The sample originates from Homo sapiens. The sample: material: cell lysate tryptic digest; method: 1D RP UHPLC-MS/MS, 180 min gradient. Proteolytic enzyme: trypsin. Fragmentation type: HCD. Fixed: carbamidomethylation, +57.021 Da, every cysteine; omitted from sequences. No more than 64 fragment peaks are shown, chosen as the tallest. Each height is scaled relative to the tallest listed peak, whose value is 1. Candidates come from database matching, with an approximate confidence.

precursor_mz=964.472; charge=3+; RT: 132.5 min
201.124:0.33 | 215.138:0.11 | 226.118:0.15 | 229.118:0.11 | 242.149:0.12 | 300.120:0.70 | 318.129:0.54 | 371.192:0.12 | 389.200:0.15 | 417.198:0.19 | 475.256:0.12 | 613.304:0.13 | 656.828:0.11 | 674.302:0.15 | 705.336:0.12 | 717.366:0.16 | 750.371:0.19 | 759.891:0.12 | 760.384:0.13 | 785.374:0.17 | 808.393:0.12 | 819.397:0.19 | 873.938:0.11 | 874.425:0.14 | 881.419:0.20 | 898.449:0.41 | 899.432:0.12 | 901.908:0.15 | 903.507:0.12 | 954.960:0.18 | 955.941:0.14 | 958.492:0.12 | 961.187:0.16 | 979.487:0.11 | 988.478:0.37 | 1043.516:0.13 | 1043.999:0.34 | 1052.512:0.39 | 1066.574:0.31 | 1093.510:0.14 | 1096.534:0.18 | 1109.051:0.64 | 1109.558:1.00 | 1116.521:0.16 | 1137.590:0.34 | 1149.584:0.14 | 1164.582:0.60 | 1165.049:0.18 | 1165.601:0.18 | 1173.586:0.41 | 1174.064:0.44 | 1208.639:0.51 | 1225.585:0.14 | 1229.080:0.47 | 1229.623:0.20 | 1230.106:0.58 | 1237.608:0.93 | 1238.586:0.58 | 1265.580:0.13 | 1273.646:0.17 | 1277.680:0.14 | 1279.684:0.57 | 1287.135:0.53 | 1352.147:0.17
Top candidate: TSEVQELQNDLDRETSSLQELEAQK via the M+1 peak
Estimated confidence: 0.90
Not ruled out: none
Bonds covered: 10 of 24; Protein match: Epidermal growth factor receptor substrate 15-like 1 (EPS15L1, Q9UBC2); Taxon: Homo sapiens; Precursor neutral mass: 2890.394 Da (M+1 peak)
What each peak is:
* 201.124 = SL internal
* 229.118 = EV internal
* 242.149 = LQ internal
* 300.120 = b3-H2O
* 318.129 = b3
* 371.192 = QEL internal
* 389.200 = a4
* 417.198 = b4
* 475.256 = y4
* 674.302 = b6
* 717.366 = y6
* 759.891 = y13^2
* 808.393 = y14-H2O^2
* 873.938 = y15^2
* 979.487 = y17-H2O^2
* 988.478 = y17^2
* 1043.516 = y18-H2O^2
* 1043.999 = y18-NH3^2
* 1052.512 = y18^2
* 1109.051 = y19^2
* 1109.558 = y19^2 13C
* 1164.582 = y20-H2O^2
* 1165.049 = y20-NH3^2
* 1173.586 = y20^2
* 1229.080 = y21-NH3^2
* 1237.608 = y21^2
* 1287.135 = y22^2